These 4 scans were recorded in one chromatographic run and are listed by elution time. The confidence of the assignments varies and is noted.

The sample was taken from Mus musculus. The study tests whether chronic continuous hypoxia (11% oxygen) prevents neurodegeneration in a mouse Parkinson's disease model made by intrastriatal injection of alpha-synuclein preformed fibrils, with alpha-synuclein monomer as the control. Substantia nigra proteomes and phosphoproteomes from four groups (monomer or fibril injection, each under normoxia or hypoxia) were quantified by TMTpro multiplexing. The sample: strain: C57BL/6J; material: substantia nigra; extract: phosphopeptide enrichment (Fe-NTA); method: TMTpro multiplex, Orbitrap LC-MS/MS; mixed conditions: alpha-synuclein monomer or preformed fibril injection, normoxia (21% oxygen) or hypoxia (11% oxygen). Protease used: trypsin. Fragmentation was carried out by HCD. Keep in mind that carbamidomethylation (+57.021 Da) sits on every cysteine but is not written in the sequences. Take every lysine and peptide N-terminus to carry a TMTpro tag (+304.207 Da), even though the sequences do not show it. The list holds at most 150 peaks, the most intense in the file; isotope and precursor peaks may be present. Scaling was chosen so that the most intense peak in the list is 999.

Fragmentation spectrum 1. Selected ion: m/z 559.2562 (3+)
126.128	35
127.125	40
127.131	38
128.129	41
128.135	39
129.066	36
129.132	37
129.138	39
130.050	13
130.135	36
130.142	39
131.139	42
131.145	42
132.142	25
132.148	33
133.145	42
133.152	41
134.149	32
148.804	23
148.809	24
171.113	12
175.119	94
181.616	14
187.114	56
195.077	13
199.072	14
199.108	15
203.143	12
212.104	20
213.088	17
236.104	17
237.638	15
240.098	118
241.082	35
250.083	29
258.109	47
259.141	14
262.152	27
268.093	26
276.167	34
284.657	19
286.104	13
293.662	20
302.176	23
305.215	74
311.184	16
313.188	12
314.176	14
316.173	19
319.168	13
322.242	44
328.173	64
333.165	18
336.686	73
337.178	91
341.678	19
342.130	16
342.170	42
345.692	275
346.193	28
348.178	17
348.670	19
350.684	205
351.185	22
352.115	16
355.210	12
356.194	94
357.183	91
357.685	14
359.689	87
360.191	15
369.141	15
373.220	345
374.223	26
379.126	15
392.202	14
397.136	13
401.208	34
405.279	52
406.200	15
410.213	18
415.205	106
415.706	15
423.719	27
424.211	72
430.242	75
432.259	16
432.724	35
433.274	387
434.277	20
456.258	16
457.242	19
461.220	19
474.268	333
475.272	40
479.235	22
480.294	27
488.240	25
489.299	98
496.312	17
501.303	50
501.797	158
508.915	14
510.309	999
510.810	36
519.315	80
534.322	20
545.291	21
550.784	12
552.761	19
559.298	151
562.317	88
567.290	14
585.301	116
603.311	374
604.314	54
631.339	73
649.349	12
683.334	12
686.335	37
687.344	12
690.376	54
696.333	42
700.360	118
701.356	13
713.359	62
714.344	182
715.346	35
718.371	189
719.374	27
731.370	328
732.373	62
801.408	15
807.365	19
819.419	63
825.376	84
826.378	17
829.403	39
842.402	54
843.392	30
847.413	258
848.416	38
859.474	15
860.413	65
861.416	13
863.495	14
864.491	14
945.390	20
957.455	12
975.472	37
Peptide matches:
1. QES[+79.9663]SEQETPTR (good, 95%)
PTMs: phosphorylation on S3 | Matched intensity: 52% | Bond coverage: 9 of 10 | Order taken from the database: S3-S4
Ion assignments:
126.13 tag reporter
127.13 tag reporter
127.13 tag reporter
128.13 tag reporter
128.14 tag reporter
129.13 tag reporter
129.14 tag reporter
130.14 tag reporter
130.14 tag reporter
131.14 tag reporter
131.15 tag reporter
132.14 tag reporter
132.15 tag reporter
133.15 tag reporter
133.15 tag reporter
134.15 tag reporter
171.11 internal-TP-28
175.12 y1
187.11 y3^2
199.11 internal-TP
237.64 y4^2
240.10 internal-EQ-18
258.11 internal-EQ
259.14 y2-17
276.17 y2
305.22 cleaved tag
355.21 y3-18
356.19 y3-17
357.18 y6-18^2
357.69 y6-18^2+i
373.22 y3
374.22 y3+i
405.28 a1
433.27 b1
434.28 b1+i
456.26 y4-18
457.24 y4-17
474.27 y4
475.27 y4+i
534.32 a2
545.29 b2-17
562.32 b2
585.30 y5-18
603.31 y5
604.31 y5+i
631.34 b3-98
713.36 y6-18
714.34 y6-17
715.35 y6-17+i
718.37 b4-98
719.37 b4-98+i
731.37 y6
732.37 y6+i
842.40 y7-18
843.39 y7-17
847.41 b5-98
848.42 b5-98+i
860.41 y7
861.42 y7+i
945.39 b5
975.47 b6-98

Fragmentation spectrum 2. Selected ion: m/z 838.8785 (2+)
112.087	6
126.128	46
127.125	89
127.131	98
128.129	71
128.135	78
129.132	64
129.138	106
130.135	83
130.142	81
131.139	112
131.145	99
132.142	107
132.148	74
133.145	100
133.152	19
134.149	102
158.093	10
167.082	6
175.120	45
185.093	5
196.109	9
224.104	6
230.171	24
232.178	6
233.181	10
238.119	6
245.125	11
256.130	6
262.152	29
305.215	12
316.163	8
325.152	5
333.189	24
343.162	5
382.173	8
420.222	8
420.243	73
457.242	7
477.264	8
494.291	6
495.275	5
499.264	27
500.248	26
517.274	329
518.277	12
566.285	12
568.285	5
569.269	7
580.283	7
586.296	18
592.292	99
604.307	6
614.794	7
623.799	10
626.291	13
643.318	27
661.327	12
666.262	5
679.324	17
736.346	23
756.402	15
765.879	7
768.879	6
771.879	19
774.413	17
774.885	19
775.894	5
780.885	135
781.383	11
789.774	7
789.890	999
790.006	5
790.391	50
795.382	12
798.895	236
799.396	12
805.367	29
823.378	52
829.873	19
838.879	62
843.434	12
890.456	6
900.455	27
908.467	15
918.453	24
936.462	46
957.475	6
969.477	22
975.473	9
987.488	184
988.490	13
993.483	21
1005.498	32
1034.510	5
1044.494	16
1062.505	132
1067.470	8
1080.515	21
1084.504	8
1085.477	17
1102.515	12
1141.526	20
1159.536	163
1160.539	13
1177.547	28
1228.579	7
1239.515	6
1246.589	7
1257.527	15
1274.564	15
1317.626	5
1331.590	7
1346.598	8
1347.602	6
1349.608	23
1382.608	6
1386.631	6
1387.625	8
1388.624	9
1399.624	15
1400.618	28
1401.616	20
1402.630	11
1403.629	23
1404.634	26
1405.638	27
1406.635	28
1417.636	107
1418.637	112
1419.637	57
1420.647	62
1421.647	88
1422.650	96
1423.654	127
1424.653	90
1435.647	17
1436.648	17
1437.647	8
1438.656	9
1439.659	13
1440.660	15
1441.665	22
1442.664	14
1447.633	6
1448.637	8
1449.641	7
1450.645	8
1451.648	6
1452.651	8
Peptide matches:
1. DGDSGSLGS[+79.9663]PSASR (firm, 99%)
PTMs: phosphorylation on S9 | Matched intensity: 64% | Bond coverage: 13 of 13 | Order taken from the database: none
Ion assignments:
112.09 immonium R-17
126.13 tag reporter
127.13 tag reporter
127.13 tag reporter
128.13 tag reporter
128.14 tag reporter
129.13 tag reporter
129.14 tag reporter
130.14 tag reporter
130.14 tag reporter
131.14 tag reporter
131.15 tag reporter
132.14 tag reporter
132.15 tag reporter
133.15 tag reporter
133.15 tag reporter
134.15 tag reporter
158.09 y1-17
167.08 internal-PS-18
175.12 y1
185.09 internal-PS
238.12 internal-PSA-18
245.13 y2-17
256.13 internal-PSA
262.15 y2
305.22 cleaved tag
316.16 y3-17
333.19 y3
343.16 internal-PSAS
420.22 y4
420.24 b1
477.26 b2
499.26 y5-18
500.25 y5-17
517.27 y5
518.28 y5+i
586.30 y6-98
592.29 b3
643.32 y7-98
666.26 y6-18
679.32 b4
736.35 b5
756.40 y8-98
789.89 p-98^2
790.39 p-98^2+i
795.38 a6
805.37 b6-18
823.38 b6
829.87 p-18^2
838.88 p^2
843.43 y9-98
900.46 y10-98
908.47 a7
918.45 b7-18
936.46 b7
975.47 b8-18
987.49 y11-98
988.49 y11-98+i
993.48 b8
1062.51 b9-98
1102.52 y12-98
1239.52 b10-18
1246.59 b11-98
1257.53 b10
1317.63 b12-98

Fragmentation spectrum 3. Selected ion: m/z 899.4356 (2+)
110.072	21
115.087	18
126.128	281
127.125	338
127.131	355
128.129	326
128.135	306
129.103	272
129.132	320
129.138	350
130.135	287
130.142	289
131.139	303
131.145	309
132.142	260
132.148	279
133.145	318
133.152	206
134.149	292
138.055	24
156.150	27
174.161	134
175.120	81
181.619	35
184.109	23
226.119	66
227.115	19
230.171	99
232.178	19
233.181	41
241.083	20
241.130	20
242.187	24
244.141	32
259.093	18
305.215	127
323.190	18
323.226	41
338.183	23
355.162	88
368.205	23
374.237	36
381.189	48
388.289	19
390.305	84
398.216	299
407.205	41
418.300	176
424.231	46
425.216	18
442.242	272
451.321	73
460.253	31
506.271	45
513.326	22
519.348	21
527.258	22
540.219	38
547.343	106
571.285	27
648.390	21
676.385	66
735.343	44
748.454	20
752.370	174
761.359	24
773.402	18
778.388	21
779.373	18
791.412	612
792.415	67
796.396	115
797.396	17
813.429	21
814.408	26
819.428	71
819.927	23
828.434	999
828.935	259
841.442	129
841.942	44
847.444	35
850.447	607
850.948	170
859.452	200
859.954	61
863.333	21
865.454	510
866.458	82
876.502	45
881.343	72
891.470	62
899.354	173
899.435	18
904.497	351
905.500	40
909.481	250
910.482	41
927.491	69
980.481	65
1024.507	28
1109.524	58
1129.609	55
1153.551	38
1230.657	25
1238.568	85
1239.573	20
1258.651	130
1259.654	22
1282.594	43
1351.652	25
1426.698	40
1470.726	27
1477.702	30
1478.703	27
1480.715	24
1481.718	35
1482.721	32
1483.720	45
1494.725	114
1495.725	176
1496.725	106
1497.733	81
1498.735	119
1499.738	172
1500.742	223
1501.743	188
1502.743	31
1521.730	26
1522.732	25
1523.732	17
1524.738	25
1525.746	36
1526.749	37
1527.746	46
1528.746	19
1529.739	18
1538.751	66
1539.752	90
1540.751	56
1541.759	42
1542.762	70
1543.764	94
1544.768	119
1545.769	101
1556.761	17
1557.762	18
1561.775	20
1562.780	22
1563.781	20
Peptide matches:
1. LEEDLPQEPTS[+79.9663]R (good, 90%)
2. LEEDLPQEPT[+79.9663]SR (speculative, 10%)
The peaks do not settle the modification site.
PTMs: phosphorylation on S11 | Matched intensity: 53% | Bond coverage: 8 of 11 | Order taken from the database: P6-Q7, P9-S11
Ion assignments for the first candidate:
126.13 tag reporter
127.13 tag reporter
127.13 tag reporter
128.13 tag reporter
128.14 tag reporter
129.13 tag reporter
129.14 tag reporter
130.14 tag reporter
130.14 tag reporter
131.14 tag reporter
131.15 tag reporter
132.14 tag reporter
132.15 tag reporter
133.15 tag reporter
133.15 tag reporter
134.15 tag reporter
175.12 y1
244.14 y2-98
305.22 cleaved tag
355.16 internal-PQE
390.31 a1
418.30 b1
442.24 y4-98
519.35 a2
540.22 y4
547.34 b2
571.29 y5-98
648.39 a3
676.39 b3
773.40 b4-18
791.41 b4
792.42 b4+i
796.40 y7-98
797.40 y7-98+i
850.45 p-98^2
850.95 p-98^2+i
876.50 a5
899.44 p^2
904.50 b5
905.50 b5+i
909.48 y8-98
910.48 y8-98+i
1024.51 y9-98
1129.61 b7
1153.55 y10-98
1230.66 a8
1258.65 b8
1259.65 b8+i
1282.59 y11-98

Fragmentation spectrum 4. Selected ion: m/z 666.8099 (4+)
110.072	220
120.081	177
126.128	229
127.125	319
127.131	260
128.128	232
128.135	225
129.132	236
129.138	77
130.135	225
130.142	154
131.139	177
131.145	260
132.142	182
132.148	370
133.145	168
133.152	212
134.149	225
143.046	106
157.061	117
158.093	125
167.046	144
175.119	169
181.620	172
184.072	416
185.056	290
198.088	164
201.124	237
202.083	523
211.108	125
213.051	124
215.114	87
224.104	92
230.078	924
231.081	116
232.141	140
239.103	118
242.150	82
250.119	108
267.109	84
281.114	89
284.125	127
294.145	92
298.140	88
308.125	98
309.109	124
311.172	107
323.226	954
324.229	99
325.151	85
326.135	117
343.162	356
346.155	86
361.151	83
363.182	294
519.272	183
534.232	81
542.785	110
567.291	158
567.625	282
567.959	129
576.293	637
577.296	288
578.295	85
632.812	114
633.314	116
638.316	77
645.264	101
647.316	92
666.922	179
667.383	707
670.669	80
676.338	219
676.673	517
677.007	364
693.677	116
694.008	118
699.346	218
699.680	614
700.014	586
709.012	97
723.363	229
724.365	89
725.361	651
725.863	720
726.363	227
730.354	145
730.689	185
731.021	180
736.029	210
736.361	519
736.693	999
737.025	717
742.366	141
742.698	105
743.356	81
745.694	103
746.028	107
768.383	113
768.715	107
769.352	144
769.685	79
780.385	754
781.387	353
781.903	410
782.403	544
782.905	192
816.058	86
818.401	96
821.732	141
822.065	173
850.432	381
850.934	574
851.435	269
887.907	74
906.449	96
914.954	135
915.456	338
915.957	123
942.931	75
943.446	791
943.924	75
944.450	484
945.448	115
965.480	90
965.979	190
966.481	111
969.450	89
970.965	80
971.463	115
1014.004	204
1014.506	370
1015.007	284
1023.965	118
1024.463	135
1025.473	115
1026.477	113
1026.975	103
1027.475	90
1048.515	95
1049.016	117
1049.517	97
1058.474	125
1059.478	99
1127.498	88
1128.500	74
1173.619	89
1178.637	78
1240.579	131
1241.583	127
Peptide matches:
1. NDLQS[+79.9663]PTEHISDYGFGGVMGR (fair, 65%)
2. NDLQSPTEHIS[+79.9663]DYGFGGVMGR (speculative, 25%)
The peaks do not settle the modification site.
Ion assignments for the first candidate:
110.07 immonium H
120.08 immonium F
126.13 tag reporter
127.13 tag reporter
127.13 tag reporter
128.13 tag reporter
128.14 tag reporter
129.13 tag reporter
129.14 tag reporter
130.14 tag reporter
130.14 tag reporter
131.14 tag reporter
131.15 tag reporter
132.14 tag reporter
132.15 tag reporter
133.15 tag reporter
133.15 tag reporter
134.15 tag reporter
158.09 y1-17
175.12 y1
215.11 y2-17
232.14 y2
346.16 y3-17
363.18 y3
519.27 y5
576.29 y6
577.30 y6+i
578.30 y6+2i
723.36 y7
724.37 y7+i
780.39 y8
781.39 y8+i
942.93 b13^2
943.45 y9
944.45 y9+i
945.45 y9+2i
1058.47 y10
1059.48 y10+i
1127.50 y11-18
1128.50 y11-18+i
1240.58 y12-18
1241.58 y12-18+i